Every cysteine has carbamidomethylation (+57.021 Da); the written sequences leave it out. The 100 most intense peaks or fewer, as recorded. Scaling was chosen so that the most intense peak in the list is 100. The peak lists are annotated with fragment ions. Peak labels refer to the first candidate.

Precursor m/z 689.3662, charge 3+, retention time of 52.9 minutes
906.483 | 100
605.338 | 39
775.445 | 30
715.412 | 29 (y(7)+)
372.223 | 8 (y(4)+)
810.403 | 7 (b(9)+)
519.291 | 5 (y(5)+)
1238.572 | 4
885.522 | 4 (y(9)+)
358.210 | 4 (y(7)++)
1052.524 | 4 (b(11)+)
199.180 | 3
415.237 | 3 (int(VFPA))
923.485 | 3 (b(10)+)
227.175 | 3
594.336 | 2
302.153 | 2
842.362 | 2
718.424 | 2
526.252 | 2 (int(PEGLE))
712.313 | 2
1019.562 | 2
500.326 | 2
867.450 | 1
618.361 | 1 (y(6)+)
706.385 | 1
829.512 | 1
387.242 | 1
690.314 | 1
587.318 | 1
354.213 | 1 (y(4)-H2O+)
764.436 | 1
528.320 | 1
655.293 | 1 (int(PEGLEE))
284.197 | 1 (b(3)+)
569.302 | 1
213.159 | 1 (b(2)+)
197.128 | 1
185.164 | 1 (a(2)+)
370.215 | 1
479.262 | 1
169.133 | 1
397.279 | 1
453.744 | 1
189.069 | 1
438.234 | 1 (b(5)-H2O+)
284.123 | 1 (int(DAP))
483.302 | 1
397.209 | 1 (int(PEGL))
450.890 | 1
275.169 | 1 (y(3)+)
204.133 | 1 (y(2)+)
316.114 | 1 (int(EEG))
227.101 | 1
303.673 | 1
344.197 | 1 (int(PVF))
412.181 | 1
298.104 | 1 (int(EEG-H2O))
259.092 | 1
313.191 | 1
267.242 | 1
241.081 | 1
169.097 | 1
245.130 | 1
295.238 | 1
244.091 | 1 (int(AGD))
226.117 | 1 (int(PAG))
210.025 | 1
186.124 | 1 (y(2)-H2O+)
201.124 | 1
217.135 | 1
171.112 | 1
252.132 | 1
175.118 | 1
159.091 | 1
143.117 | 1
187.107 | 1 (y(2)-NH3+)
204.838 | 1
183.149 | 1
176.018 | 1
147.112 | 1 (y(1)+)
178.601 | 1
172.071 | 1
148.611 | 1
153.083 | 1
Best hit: VLAGDAPEGLEEGLPVFPAGK
Chance of being right: 90%
Explained intensity: 27%
Protein's organism: Clavibacter nebraskensis
Observed mass: 2065.077 Da
Residues the ladder does not order: V1-L2, G4-G9, G13-L14

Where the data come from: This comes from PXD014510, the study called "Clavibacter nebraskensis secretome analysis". The sample was obtained from Clavibacter nebraskensis NCPPB 2581. Cells removed by centrifugation and filtration; filtrate concentrated (10 kDa), TCA-acetone precipitation, reduction, alkylation, dialysis, trypsin digestion, C18 desalting; nanoLC (C18, 120 min gradient) Q Exactive. Cleaved with trypsin. These spectra were measured on Q Exactive.